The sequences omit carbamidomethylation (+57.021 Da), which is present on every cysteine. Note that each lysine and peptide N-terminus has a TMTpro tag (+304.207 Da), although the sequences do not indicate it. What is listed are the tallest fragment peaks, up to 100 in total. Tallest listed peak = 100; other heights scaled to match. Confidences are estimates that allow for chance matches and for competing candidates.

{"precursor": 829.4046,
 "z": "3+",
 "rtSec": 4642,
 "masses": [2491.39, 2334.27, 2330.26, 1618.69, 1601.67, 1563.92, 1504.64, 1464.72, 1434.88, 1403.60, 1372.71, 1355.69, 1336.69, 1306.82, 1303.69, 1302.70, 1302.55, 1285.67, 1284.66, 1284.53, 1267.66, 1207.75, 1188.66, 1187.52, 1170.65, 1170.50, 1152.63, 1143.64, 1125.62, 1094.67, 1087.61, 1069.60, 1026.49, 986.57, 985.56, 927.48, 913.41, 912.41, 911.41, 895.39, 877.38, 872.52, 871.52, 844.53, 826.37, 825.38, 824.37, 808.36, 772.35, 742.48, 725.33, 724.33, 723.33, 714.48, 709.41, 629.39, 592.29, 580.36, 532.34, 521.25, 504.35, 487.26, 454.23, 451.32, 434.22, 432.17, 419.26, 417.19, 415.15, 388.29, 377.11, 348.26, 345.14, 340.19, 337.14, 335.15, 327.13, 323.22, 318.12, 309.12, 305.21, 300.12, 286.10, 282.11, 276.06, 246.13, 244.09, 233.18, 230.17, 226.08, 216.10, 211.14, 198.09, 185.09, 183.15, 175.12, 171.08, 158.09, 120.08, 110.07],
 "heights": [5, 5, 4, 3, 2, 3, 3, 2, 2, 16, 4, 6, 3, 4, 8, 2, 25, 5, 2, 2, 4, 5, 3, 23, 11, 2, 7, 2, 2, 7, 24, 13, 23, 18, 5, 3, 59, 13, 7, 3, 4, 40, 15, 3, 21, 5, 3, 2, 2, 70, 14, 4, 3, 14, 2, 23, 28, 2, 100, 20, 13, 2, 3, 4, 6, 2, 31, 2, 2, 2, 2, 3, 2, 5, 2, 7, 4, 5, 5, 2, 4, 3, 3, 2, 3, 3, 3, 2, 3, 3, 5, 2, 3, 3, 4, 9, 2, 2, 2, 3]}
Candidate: NLPIENTTDCLSTMASVCR [near certain, 99%]
Mods: only the fixed ones
Formula: C95[13C]7H173N27[15N]2O36S3
Theoretical neutral mass: 2485.1936 Da
Error: -0.6 ppm
Matched intensity: 46%
Bonds covered: 15 of 18
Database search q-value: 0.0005
Source protein: Fam49b protein (Cyrib, B2GUZ9)
Position in protein: 214-232
Taxon: Rattus norvegicus
Observed mass: 2485.192 Da
Peak labels:
mz,ion
158.09,y1-NH3+
175.12,y1+
183.15,internal-LP-CO
198.09,internal-NT-H2O
211.14,internal-LP
216.10,internal-NT
226.08,internal-EN-H2O
244.09,internal-EN
276.06,internal-DC
305.21,tag ion
318.12,y2-NH3+
327.13,internal-ENT-H2O
335.15,y2+
340.19,internal-PIE
345.14,internal-ENT
377.11,internal-TDC
417.19,y3-NH3+
419.26,b1+
432.17,internal-NTTD
434.22,y3+
454.23,internal-PIEN
504.35,a2+
521.25,y4+
532.34,b2+
592.29,y5+
629.39,b3+
714.48,a4+
723.33,y6+
742.48,b4+
824.37,y7+
871.52,b5+
911.41,y8+
985.56,b6+
1302.70,b9+

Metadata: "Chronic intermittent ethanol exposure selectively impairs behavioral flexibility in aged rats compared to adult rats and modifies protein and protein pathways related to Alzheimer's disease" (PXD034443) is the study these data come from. The sample is from Rattus norvegicus. Sample details: material: hippocampus; time: aged (70 weeks old at start); tmt mix: ethanol gavage and water gavage rats; fraction: 24. enzyme=trypsin. Source instrument: Q Exactive HF.